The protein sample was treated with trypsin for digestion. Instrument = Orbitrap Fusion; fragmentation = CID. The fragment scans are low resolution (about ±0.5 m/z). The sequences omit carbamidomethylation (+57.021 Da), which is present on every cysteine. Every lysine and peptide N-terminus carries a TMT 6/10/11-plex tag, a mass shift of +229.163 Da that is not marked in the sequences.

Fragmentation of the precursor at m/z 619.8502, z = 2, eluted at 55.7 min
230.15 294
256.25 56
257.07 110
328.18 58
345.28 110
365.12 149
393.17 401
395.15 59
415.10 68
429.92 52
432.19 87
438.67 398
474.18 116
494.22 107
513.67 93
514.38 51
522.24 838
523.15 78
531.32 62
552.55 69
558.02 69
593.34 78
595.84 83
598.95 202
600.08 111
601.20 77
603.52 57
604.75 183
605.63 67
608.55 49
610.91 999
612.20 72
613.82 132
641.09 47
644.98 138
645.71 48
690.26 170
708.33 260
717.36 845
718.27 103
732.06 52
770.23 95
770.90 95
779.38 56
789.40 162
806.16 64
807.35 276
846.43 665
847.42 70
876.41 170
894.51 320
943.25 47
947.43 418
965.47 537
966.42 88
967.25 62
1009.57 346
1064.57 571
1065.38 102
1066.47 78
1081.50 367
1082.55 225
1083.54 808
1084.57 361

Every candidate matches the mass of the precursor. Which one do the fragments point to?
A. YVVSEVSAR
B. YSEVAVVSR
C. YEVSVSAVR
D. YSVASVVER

Best fit: C
Matched b and y fragment ions: 5 for A, 7 for B, 12 for C and 3 for D.

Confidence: 99%
Fragment matches: y2-NH3 or y5-H2O 2+ = 257.07; y3-NH3 = 328.18; y3 = 345.28; a1 = 365.12; b1 = 393.17; y4 = 432.19; a2 = 494.22; b2 = 522.24; b2 isotope = 523.15; y5 = 531.32; a3 = 593.34; prec-H2O 2+ = 610.91; b4-H2O = 690.26; b4 = 708.33; y7 = 717.36; y7 isotope = 718.27; a5 = 779.38; b5-H2O = 789.40; b5 = 807.35; y8 = 846.43; y8 isotope = 847.42; b6-H2O = 876.41; b6 = 894.51; b7-H2O = 947.43; b7 = 965.47; b7 isotope = 966.42; b8 = 1064.57; b8 isotope = 1065.38